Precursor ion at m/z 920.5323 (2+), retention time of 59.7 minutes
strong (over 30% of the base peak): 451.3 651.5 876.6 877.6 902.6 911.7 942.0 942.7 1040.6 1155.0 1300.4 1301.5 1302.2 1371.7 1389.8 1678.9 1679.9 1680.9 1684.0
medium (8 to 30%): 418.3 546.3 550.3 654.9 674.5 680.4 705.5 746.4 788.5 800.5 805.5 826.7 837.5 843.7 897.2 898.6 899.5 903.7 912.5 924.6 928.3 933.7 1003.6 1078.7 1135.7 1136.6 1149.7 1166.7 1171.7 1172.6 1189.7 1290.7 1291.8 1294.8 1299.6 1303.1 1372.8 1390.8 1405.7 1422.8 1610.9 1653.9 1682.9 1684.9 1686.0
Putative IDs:
* [+304.2071]-LQQNQSWTVK[+304.2071]: high, 99%
Modified residues: a TMTpro tag on the N-terminus and a TMTpro tag on K10 | Monoisotopic mass: 1839.0500 Da | Matched intensity: 33% | Bond coverage: 9 of 9 | Protein: F-box only protein 50 (NCCRP1, Q6ZVX7) | Residues: 146-155 | Taxon: Homo sapiens | Residues the ladder does not order: none
Fragment matches:
b1: 418.3
y1: 451.3
b2: 546.3
y2: 550.3
y3: 651.5
b3: 674.5
b4: 788.5
y4: 837.5
parent-H2O²⁺: 911.7
y5: 924.6
b6: 1003.6
y7: 1166.7
b7-H2O: 1171.7
b7: 1189.7
b8: 1290.7
b8 13C: 1291.8
y8: 1294.8
b9-H2O: 1371.7
b9: 1389.8
b9 13C: 1390.8
y9-NH3: 1405.7
y9: 1422.8

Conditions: Species: Homo sapiens. Conditions of this sample: strain: neuroblastoma cell line expressing inducible ALK-BirA*; material: cells; extract: streptavidin pull-down of biotinylated proteins. The protease used was trypsin. MS instrument: Orbitrap Fusion Lumos | fragmentation: CID. MS2 resolution: low (0.5 m/z tolerance).